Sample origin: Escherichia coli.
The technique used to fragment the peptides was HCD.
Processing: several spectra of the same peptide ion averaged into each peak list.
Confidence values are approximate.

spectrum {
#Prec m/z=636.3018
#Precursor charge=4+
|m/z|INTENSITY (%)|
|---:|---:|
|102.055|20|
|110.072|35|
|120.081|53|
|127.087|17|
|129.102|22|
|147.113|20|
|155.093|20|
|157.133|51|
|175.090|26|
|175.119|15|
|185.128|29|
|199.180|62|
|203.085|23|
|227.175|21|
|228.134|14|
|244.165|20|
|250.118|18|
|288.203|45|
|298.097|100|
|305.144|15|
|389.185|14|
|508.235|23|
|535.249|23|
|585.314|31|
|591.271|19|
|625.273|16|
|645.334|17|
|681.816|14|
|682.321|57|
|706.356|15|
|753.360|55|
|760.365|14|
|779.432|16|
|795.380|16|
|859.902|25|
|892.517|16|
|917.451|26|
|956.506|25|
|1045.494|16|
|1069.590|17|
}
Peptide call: HC(cam)PLTPENYHLLNEAAFEQMK 0.99
PTMs: carbamidomethylation on C2 | Theoretical neutral mass: 2541.1781 Da | Share of listed intensity explained: 58% | Bond coverage: 11 of 20 | Residues whose order the peaks leave open: H1-C2, P3-L4, P6-H10, L12-N13, E18-M20
Fragment ions: 102.055 (imm. E) | 110.072 (imm. H) | 120.081 (imm. F) | 129.102 (y1-18) | 147.113 (y1) | 199.180 (internal-LL-28) | 227.175 (internal-LL) | 228.134 (internal-LN) | 298.097 (b2) | 305.144 (b5^2) | 389.185 (y3-17) | 508.235 (b4) | 535.249 (y4) | 591.271 (b5-18) | 625.273 (b10^2) | 681.816 (b11^2) | 682.321 (y5) | 753.360 (y6) | 795.380 (b13^2) | 859.902 (b14^2)